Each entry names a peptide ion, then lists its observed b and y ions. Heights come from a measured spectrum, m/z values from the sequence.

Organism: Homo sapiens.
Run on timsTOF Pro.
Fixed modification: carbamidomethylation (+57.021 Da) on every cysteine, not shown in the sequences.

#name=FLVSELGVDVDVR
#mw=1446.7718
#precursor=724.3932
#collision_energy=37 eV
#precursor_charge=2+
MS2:
- 261.160 (695) [b2];
- 360.228 (930) [b3];
- 389.214 (782) [y3];
- 447.260 (487) [b4];
- 488.283 (869) [y4];
- 603.310 (782) [y5];
- 702.378 (547) [y6];
- 759.400 (478) [y7];
- 872.484 (608) [y8];
- 960.504 (556) [b9];
- 1001.526 (78) [y9];
- 1088.558 (999) [y10];
- 1187.627 (539) [y11]
$$$$

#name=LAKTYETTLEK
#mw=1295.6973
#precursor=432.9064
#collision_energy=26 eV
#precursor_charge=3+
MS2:
- 276.155 (859) [y2];
- 389.239 (999) [y3];
- 414.271 (659) [b4];
- 454.740 (959) [b8++];
- 490.287 (799) [y4];
- 556.795 (733) [y9++];
- 577.334 (726) [b5];
- 591.335 (779) [y5];
- 592.314 (519) [y10++];
- 706.377 (679) [b6];
- 720.377 (373) [y6];
- 807.425 (533) [b7];
- 883.441 (446) [y7];
- 908.472 (326) [b8];
- 984.488 (673) [y8];
- 1112.583 (146) [y9]
$$$$

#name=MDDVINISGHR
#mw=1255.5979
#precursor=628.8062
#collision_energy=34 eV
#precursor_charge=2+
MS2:
- 247.075 (311) [b2];
- 362.102 (595) [b3];
- 456.231 (318) [y4];
- 461.170 (252) [b4];
- 569.315 (287) [y5];
- 574.254 (539) [b5];
- 683.358 (999) [y6];
- 796.442 (353) [y7];
- 895.511 (256) [y8];
- 1010.538 (166) [y9];
- 1125.565 (197) [y10]
$$$$